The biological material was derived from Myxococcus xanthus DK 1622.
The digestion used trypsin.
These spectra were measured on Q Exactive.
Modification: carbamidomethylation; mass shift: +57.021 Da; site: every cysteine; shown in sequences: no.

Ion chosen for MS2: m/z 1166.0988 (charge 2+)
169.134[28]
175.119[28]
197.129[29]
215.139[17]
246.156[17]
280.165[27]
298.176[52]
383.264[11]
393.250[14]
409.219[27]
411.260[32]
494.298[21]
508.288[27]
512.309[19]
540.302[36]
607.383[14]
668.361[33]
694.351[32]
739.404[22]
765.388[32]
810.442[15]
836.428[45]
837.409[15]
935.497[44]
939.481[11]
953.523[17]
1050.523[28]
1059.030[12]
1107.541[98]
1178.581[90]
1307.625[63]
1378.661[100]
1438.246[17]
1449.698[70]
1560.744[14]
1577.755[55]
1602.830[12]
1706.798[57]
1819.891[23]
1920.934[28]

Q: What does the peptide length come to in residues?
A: A total of 23 residues.

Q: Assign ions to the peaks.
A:
| m/z | ion |
|---|---|
| 175.119 | y1 +R |
| 246.156 | y2 +A |
| 409.219 | y3 +Y |
| 508.288 | y4 +V |
| 694.351 | y6 +GE |
| 765.388 | y7 +A |
| 836.428 | y8 +A |
| 935.497 | y9 +V |
| 1050.523 | y10 +D |
| 1107.541 | y11 +G |
| 1178.581 | y12 +A |
| 1307.625 | y13 +E |
| 1378.661 | y14 +A |
| 1449.698 | y15 +A |
| 1577.755 | y16 +Q |
| 1706.798 | y17 +E |
| 1819.891 | y18 +L |
| 1920.934 | y19 +T |
| 1059.030 | y21²⁺ +PV |
| 215.139 | b2 +IT |
| 411.260 | b4 +PV |
| 512.309 | b5 +T |
| 953.523 | b9 |
| 1560.744 | y16-NH3 |
| 197.129 | b2-H2O |
| 393.250 | b4-H2O |
| 494.298 | b5-H2O |
| 607.383 | b6-H2O |
| 383.264 | a4 |
| 280.165 | internal TPV-H2O |
| 298.176 | internal TPV |
| 540.302 | internal PVTLE |
| 668.361 | internal PVTLEQ |

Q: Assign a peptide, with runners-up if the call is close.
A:
  ITPVTLEQAAEAGDVAAGEVYAR: confident, 99%

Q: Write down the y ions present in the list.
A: y1, y2, y3, y4, y6, y7, y8, y9, y10, y11, y12, y13, y14, y15, y16, y17, y18, y19 and y21.

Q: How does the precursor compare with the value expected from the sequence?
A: theoretical_mz=1166.0950; error=+3.3 ppm.